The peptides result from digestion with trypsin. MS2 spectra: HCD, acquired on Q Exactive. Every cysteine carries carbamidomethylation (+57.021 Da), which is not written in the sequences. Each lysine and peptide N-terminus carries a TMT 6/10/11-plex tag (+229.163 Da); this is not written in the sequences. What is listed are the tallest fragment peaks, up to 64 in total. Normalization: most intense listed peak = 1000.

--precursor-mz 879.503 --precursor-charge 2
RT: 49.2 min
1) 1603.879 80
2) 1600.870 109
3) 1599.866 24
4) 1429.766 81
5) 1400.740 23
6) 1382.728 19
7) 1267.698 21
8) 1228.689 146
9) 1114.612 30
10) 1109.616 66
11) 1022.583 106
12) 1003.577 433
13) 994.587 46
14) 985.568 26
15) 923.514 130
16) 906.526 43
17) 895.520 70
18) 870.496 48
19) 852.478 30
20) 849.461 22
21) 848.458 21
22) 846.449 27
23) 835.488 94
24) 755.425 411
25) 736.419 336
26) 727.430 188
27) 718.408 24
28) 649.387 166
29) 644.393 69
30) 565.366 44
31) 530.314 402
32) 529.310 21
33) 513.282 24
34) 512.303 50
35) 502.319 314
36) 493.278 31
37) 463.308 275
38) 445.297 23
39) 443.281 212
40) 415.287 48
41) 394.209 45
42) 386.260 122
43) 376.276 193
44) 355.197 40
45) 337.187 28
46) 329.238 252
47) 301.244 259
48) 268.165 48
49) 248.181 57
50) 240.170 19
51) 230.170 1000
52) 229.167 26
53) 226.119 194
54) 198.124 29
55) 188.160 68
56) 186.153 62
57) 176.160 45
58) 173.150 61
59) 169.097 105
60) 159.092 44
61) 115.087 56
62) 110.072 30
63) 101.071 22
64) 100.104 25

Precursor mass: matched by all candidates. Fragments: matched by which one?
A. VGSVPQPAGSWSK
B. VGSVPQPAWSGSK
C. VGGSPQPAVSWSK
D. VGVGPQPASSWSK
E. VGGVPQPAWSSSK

C, which is VGGSPQPAVSWSK. Matched b and y ion counts: 10 for A, 6 for B, 19 for C, 10 for D and 7 for E.

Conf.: 99%
Interpreted peaks: 101.071: imm. Q; 159.092: imm. W; 169.097: PA internal; 198.124: PQ-CO internal; 226.119: PQ internal; 230.170: cleaved tag; 268.165: PAV internal; 301.244: a1; 329.238: b1; 355.197: PAVS internal; 376.276: y1; 386.260: b2; 394.209: PQPA internal; 415.287: a3; 443.281: b3; 445.297: y2-H2O; 463.308: y2; 493.278: PQPAV internal; 502.319: a4; 512.303: b4-H2O; 530.314: b4; 649.387: y3; 718.408: y4-H2O; 727.430: a6; 736.419: y4; 755.425: b6; 835.488: y5; 852.478: b7; 870.496: parent-H2O++; 895.520: a8; 906.526: y6; 923.514: b8; 985.568: y7-H2O; 994.587: a9; 1003.577: y7; 1022.583: b9; 1109.616: b10; 1114.612: y8-NH3; 1228.689: y9; 1382.728: b12; 1429.766: y12